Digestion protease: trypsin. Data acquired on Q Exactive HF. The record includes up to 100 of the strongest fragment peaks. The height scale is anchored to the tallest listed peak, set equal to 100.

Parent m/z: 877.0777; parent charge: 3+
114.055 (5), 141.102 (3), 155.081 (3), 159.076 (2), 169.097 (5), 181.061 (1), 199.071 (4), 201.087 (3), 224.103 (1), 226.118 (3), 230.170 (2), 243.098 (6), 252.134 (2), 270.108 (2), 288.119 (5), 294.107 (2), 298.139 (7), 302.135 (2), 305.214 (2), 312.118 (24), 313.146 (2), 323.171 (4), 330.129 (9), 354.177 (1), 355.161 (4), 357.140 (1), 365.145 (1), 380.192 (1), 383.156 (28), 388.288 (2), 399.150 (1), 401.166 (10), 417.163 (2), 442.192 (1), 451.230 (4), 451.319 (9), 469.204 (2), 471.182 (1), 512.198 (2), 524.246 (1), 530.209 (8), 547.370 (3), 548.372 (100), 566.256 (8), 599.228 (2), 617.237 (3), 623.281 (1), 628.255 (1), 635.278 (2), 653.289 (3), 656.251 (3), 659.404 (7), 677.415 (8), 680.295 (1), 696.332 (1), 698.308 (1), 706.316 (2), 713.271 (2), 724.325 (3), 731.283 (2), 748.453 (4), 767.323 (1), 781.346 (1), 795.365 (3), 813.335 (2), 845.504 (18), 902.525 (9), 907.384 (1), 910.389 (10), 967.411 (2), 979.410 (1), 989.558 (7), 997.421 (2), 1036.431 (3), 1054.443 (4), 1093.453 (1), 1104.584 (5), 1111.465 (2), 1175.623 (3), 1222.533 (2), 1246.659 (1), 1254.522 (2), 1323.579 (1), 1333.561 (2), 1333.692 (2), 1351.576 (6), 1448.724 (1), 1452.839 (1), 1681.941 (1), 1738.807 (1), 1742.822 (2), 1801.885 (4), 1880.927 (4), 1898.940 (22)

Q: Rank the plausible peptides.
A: (+42.01)-AESAESGGPPGAQDSAADSGPAEPK(+304.21)
Probability correct: 0.99
Other contenders: none found

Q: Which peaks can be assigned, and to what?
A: 548.372 -> y2, 383.156 -> b4-H2O, 312.118 -> b3-H2O, 1898.940 -> y17, 845.504 -> y5, 401.166 -> b4, 451.319 -> y1, 902.525 -> y6, 330.129 -> b3, 530.209 -> b5, 566.256 -> PPGAQD internal, 677.415 -> y3, 989.558 -> y7, 659.404 -> y3-H2O, 298.139 -> PAE internal, 243.098 -> b2, 169.097 -> PA internal, 288.119 -> ESA internal, 114.055 -> b1, 1104.584 -> y8, 451.230 -> PPGAQ internal, 323.171 -> PPGA internal, 1801.885 -> y16, 1880.927 -> y17-H2O, 355.161 -> GPAE internal, 748.453 -> y4, 1175.623 -> y9, 155.081 -> GP internal, 141.102 -> PA-CO internal, 617.237 -> b6, 656.251 -> b7-H2O, 226.118 -> PGA internal, 201.087 -> AE internal, 159.076 -> SA internal, 270.108 -> ESA-H2O internal, 469.204 -> PGAQD internal, 599.228 -> b6-H2O, 1333.692 -> y11, 512.198 -> b5-H2O, 731.283 -> b8, 305.214 -> intact tag, 713.271 -> b8-H2O, 417.163 -> ESAE internal, 302.135 -> a3, 252.134 -> GPP internal, 354.177 -> PGAQ internal, 1448.724 -> y12, 1246.659 -> y10, 357.140 -> DSGP internal, 907.384 -> b10-H2O

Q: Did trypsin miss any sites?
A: Count: 0.

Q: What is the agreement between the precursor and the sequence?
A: The calculated m/z comes out at 877.0777, for an error of 0.0 ppm.

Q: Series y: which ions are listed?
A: y1, y2, y3, y4, y5, y6, y7, y8, y9, y10, y11, y12, y16 and y17.

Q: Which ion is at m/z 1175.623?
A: That's y9 at m/z 1175.623, in other words the last 9 residues (ADSGPAEPK), charge 1+.